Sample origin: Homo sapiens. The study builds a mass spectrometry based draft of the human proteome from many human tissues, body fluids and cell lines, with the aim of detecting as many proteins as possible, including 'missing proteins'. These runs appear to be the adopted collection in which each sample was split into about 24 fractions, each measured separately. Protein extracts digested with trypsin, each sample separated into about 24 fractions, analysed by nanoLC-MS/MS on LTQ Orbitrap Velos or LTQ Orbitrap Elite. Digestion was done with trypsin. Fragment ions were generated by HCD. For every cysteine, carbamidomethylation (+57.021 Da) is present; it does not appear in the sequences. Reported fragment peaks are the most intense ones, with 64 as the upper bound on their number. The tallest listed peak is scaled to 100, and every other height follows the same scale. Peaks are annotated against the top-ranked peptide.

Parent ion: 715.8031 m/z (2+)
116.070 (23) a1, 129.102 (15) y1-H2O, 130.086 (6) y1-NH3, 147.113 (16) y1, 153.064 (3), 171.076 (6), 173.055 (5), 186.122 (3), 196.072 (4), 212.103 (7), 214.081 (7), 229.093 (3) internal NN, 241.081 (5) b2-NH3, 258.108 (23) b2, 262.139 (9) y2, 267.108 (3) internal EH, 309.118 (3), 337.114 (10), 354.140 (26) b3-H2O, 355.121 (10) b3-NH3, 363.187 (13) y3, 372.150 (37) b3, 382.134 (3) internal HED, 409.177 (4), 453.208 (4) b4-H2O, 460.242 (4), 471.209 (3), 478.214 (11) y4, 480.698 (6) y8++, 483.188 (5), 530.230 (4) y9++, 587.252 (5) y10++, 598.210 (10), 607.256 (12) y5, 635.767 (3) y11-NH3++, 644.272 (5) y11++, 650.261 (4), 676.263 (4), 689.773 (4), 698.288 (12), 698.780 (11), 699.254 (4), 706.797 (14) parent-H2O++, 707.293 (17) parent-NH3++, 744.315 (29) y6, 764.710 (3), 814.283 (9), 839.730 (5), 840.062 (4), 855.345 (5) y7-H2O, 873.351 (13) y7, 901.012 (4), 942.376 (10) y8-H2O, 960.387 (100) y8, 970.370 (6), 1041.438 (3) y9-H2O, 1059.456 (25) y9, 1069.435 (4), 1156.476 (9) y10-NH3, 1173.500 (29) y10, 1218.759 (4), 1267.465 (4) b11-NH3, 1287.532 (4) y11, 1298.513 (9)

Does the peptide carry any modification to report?
Yes, this peptide carries acetylation on the N-terminus.

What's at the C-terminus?
Lysine, symbol K.

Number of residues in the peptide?
12 amino acid residues.

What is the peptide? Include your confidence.
(+42.01)-TNNVSEHEDTDK, confident, 99%